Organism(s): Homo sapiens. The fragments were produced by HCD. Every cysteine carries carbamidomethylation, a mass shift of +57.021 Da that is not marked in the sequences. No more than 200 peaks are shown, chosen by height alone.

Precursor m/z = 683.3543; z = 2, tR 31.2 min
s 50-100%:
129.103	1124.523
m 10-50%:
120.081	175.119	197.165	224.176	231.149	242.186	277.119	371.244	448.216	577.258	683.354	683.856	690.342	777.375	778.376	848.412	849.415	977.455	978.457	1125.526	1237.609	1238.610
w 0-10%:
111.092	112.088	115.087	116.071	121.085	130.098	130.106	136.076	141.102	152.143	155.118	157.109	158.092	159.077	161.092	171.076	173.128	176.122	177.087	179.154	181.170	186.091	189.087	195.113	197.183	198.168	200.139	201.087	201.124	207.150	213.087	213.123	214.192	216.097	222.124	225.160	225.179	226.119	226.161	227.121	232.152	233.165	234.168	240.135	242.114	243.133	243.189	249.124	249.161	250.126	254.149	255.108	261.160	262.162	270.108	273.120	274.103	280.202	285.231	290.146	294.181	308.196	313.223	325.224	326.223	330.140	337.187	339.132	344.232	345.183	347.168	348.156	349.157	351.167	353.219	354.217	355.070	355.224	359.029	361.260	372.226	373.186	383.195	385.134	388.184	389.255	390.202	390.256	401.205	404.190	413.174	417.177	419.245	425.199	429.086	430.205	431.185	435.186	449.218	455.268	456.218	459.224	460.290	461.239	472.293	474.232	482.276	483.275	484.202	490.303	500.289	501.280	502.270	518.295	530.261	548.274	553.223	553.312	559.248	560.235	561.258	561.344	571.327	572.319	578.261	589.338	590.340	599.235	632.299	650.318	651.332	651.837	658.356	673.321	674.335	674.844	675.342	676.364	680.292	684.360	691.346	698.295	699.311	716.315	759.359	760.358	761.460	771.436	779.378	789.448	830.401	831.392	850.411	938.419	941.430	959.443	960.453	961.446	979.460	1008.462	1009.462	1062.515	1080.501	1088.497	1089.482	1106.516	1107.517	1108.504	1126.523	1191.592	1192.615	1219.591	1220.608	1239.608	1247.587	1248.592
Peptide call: KLFEASIETGDR
Assignment confidence: 99%
Other contenders: none in contention
Monoisotopic mass: 1364.6936 Da | Mass error: +0.3 ppm | Bond coverage: 11 of 11 | Protein's organism: Homo sapiens
Fragment matches: 1124.523 -> y10 | 1125.526 -> y10 isotope | 848.412 -> y8 | 777.375 -> y7 | 175.119 -> y1 | 448.216 -> y4 | 977.455 -> y9 | 1237.609 -> y11 | 1238.610 -> y11 isotope | 683.354 -> precursor 2+ | 683.856 -> precursor 2+ isotope | 849.415 -> y8 isotope | 120.081 -> imm F | 577.258 -> y5 | 978.457 -> y9 isotope | 690.342 -> y6 | 224.176 -> b2-H2O | 778.376 -> y7 isotope | 371.244 -> b3-H2O | 242.186 -> b2 | 277.119 -> int FE | 1126.523 -> y10 2nd isotope | 249.124 -> int FE-CO | 233.165 -> int LF-CO | 225.160 -> b2-NH3 | 449.218 -> y4 isotope | 348.156 -> int FEA | 261.160 -> int LF | 347.168 -> y3 | 959.443 -> y9-H2O | 684.360 -> precursor 2+ 2nd isotope | 691.346 -> y6 isotope | 389.255 -> b3 | 158.092 -> y1-NH3 | 361.260 -> a3 | 1239.608 -> y11 2nd isotope | 500.289 -> b4-H2O | 431.185 -> y4-NH3 | 559.248 -> y5-H2O | 372.226 -> b3-NH3 | 571.327 -> b5-H2O | 578.261 -> y5 isotope | 589.338 -> b5 | 850.411 -> y8 2nd isotope | 214.192 -> a2 | 979.460 -> y9 2nd isotope | 1107.517 -> y10-H2O isotope | 1106.516 -> y10-H2O | 960.453 -> y9-H2O isotope | 176.122 -> y1 isotope | 759.359 -> y7-H2O | 518.295 -> b4 | 779.378 -> y7 2nd isotope | 490.303 -> a4 | 560.235 -> y5-NH3 | 159.077 -> int AS | 674.844 -> precursor-NH3 2+ | 390.202 -> int LFE | 330.140 -> y3-NH3 | 675.342 -> precursor-NH3 2+ isotope | 561.344 -> a5 | 830.401 -> y8-H2O | 273.120 -> y2-NH3 | 831.392 -> y8-NH3 | 1191.592 -> b11 | 789.448 -> b7 | 290.146 -> y2 | 676.364 -> b6 | 760.358 -> y7-H2O isotope | 121.085 -> imm F isotope | 225.179 -> b2-H2O isotope | 1219.591 -> y11-H2O | 435.186 -> int FEAS | 157.109 -> y1-H2O | 112.088 -> imm R-NH3 | 461.239 -> int LFEA | 390.256 -> b3 isotope | 430.205 -> y4-H2O | 243.189 -> b2 isotope | 658.356 -> b6-H2O | 761.460 -> a7 | 274.103 -> int TGD | 173.128 -> int SI-CO | 234.168 -> int LF-CO isotope | 590.340 -> b5 isotope | 349.157 -> int FEA isotope | 401.205 -> int EASI | 262.162 -> int LF isotope | 201.087 -> int EA | 201.124 -> int SI | 771.436 -> b7-H2O | 243.133 -> int IE | 250.126 -> int FE-CO isotope | 226.161 -> b2-NH3 isotope | 673.321 -> y6-NH3